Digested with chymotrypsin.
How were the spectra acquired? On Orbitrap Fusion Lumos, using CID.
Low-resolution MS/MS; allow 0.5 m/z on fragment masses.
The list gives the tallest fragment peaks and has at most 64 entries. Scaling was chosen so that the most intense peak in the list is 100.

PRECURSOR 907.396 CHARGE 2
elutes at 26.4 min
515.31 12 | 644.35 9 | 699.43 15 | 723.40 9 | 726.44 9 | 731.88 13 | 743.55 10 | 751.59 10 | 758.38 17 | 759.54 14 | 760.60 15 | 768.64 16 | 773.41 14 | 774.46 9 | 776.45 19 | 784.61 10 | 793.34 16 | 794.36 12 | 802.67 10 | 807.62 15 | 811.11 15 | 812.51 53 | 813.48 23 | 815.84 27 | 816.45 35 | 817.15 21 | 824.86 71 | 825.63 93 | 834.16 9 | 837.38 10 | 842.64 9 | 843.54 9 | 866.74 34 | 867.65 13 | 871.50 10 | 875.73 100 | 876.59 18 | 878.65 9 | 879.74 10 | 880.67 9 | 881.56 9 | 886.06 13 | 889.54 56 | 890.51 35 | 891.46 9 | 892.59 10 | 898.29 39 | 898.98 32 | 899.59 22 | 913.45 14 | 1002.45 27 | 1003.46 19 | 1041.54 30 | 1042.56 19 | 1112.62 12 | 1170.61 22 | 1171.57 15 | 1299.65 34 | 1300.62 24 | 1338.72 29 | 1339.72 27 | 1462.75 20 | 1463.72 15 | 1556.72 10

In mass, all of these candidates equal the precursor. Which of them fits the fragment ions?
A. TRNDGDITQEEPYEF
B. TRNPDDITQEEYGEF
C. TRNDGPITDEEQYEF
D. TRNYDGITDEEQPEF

Option: B; peptide: TRNPDDITQEEYGEF.

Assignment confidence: near certain
Fragment matches:
y4 515.31
y5 644.35
b6 699.43
y6 773.41
b7 812.51
b7 13C 813.48
b14(2+) 824.86
p-H2O(2+) 898.29
b8 913.45
y8 1002.45
y8 13C 1003.46
b9 1041.54
b9 13C 1042.56
b10 1170.61
b10 13C 1171.57
b11 1299.65
b11 13C 1300.62
b12 1462.75
b12 13C 1463.72
y13 1556.72